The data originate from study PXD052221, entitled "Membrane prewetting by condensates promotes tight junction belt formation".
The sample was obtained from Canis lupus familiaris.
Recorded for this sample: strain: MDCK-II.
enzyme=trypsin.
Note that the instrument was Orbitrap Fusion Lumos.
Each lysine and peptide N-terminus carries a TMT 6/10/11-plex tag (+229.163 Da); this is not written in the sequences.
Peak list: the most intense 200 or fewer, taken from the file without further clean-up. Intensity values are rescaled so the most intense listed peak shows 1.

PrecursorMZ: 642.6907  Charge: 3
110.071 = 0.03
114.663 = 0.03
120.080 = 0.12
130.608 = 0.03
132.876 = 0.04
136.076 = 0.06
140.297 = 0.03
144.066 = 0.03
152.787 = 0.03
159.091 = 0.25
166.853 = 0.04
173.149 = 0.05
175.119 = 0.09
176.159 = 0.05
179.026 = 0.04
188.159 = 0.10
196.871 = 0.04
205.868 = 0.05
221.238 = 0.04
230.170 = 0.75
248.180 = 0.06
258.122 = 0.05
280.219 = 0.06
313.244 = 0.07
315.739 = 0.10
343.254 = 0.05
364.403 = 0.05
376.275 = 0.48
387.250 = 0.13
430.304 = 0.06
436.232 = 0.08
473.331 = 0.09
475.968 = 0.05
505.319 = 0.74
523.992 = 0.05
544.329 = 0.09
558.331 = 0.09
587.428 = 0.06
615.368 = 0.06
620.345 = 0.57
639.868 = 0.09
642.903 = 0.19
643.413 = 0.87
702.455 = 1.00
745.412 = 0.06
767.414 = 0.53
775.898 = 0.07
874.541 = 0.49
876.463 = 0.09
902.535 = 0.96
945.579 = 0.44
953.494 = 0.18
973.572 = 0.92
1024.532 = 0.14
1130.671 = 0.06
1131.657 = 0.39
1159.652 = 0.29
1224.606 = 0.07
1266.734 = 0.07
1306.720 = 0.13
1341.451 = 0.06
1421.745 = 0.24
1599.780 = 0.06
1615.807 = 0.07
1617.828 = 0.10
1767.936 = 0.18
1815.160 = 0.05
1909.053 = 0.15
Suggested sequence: KDAEAWFN[+0.9840]EK
Posterior probability: 0.99
Modifications: deamidation on N8
Molecular formula: C80[13C]12H139N16[15N]3O25
Monoisotopic mass: 1925.0503 Da
Share of listed intensity explained: 70%
Neutral mass: 1925.050 Da
Residues the ladder does not order: none
Peak assignments: 702.455: b2, 902.535: b4, 973.572: b5, 230.170: whole tag, 505.319: y2, 620.345: y3, 767.414: y4, 874.541: a4, 376.275: y1, 945.579: a5, 1131.657: a6, 1159.652: b6, 159.091: Imm-W, 1421.745: b8, 953.494: y5, 1024.532: y6, 387.250: b3++, 1306.720: b7, 120.080: Imm-F, 775.898: b9++, 1224.606: y8, 587.428: b1, 258.122: int. AW